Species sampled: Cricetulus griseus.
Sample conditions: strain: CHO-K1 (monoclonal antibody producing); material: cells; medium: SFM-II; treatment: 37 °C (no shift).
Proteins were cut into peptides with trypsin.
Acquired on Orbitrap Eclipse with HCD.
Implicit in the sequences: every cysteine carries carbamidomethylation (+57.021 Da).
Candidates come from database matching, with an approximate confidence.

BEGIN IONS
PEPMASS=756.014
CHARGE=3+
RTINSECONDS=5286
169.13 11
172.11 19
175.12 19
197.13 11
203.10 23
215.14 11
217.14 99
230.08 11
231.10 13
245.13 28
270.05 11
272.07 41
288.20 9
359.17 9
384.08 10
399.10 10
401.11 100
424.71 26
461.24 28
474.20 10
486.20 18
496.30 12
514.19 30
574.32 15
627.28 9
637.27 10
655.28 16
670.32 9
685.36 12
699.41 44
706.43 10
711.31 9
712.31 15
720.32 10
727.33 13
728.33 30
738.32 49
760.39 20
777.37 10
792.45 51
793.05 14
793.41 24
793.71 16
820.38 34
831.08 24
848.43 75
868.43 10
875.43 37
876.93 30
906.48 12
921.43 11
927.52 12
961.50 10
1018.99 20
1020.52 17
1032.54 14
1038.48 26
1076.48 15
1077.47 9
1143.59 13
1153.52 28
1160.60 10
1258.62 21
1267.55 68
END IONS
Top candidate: CQ(-nh3)EILSVDCSANNPAQAHLR (0.75)
Observed mass: 2265.020 Da
Fragment annotation: 175.12 = y_1, 272.07 = b_2, 288.20 = y_2, 384.08 = b_3-NH3, 401.11 = b_3, 486.20 = a_4, 496.30 = y_4, 514.19 = b_4, 627.28 = b_5, 727.33 = y_13++, 792.45 = y_7, 820.38 = y_15++, 876.93 = y_16++, 906.48 = y_8, 1020.52 = y_9, 1160.60 = y_11-H2O